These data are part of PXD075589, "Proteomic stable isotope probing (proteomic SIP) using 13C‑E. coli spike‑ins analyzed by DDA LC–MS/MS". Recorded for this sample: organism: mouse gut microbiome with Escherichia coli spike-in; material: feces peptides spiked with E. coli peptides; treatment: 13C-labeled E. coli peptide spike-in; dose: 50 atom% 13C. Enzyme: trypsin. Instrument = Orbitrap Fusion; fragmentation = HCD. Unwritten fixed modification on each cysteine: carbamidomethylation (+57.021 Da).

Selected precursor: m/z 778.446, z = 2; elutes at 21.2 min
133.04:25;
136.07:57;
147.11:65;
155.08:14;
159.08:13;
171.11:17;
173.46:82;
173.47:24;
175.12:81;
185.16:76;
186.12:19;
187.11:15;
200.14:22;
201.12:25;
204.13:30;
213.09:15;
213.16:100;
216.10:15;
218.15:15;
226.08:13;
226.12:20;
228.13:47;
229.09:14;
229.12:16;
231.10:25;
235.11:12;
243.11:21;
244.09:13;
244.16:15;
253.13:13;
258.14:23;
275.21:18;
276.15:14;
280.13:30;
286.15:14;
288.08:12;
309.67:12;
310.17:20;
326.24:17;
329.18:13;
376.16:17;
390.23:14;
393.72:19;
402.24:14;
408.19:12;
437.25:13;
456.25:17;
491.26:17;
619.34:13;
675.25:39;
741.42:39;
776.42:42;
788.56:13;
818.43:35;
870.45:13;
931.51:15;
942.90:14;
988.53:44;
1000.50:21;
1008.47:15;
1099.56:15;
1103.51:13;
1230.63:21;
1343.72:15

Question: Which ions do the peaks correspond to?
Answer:
147.11  y1
185.16  a2
213.16  b2
228.13  int. GLG
275.21  y2
326.24  b3
390.23  y3
619.34  y5
818.43  y8
931.51  y9
988.53  y10
1099.56  y11-NH3
1230.63  y12
1343.72  y13

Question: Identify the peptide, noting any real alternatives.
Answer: IVINQGLGAATQDKK
Certainty: 99%
Also possible: none close

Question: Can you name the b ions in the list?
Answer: b2 and b3.